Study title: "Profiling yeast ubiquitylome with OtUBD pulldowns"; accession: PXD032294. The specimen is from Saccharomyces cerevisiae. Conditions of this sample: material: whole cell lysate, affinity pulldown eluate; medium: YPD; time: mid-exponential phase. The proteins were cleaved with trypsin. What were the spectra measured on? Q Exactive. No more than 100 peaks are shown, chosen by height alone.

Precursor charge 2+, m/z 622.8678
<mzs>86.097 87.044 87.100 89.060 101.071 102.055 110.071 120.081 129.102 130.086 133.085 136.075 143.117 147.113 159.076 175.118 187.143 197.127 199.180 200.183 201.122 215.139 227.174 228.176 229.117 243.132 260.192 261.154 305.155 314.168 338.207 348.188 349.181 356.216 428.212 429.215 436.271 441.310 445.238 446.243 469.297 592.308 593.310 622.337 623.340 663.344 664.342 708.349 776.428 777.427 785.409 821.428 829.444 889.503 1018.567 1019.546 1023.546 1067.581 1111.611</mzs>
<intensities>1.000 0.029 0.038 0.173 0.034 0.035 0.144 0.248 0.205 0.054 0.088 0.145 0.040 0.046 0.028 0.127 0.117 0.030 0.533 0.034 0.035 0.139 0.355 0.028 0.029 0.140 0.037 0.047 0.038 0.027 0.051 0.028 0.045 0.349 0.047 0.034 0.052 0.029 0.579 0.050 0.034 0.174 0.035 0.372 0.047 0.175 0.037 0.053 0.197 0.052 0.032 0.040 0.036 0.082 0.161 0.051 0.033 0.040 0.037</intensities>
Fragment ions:
86.097,imm L/I
445.238,y4
199.180,a2
227.174,b2
356.216,b3
120.081,imm F
129.102,y1-H2O
776.428,y7
663.344,y6
592.308,y5
243.132,internal LE
215.139,internal LE-CO
889.503,y8
130.086,y1-NH3
777.427,y7 M+1
338.207,b3-H2O
446.243,y4 M+1
261.154,y2
428.212,y4-NH3
147.113,y1
87.100,imm L/I M+1
664.342,y6 M+1
593.310,y5 M+1
102.055,imm E
200.183,a2 M+1
469.297,b4
228.176,b2 M+1
348.188,y3
Suggested sequence: ILEIIAFPSNK
Reliability: almost certain
Elemental formula: C59H97N13O16
Calculated mass: 1243.7176 Da
Mass error: +2.7 ppm
Matched intensity: 69%
Bonds covered: 9 of 10
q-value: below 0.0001
Protein: SVP1-like protein 2 (HSV2, P50079)
Residues whose order the peaks leave open: none